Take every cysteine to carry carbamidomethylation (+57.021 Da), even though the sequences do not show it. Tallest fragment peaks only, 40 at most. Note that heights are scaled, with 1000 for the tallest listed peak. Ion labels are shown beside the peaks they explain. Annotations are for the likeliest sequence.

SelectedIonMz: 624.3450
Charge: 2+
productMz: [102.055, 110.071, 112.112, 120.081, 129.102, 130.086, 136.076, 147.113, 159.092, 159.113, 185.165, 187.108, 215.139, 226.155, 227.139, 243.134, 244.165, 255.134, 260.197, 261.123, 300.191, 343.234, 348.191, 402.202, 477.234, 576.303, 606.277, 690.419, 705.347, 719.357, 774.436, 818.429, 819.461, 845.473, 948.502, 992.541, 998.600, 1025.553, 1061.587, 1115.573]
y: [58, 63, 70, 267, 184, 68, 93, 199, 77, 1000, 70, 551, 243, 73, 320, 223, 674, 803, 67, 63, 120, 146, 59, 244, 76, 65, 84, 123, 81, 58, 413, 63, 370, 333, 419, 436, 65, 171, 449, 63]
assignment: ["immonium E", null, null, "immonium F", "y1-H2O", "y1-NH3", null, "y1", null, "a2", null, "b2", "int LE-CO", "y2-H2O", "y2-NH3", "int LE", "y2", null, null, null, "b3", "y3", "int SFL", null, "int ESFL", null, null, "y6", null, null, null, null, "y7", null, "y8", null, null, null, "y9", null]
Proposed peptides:
1. SVLEESFLVPK	very strong
Calculated monoisotopic mass: 1246.6809 Da | Mass error: -4.4 ppm | Bonds covered: 7 of 10 | Order taken from the database: S1-V2, S6-L8

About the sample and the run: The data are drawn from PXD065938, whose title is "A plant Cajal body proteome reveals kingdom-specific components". Sample source (organism): Nicotiana benthamiana. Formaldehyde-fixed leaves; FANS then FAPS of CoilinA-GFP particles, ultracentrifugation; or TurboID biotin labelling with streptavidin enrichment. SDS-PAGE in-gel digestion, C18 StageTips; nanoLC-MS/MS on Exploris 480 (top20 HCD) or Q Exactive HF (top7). The proteins underwent trypsin digestion. Multiply charged fragments may be listed at their singly charged m/z, since the data were charge-deconvoluted.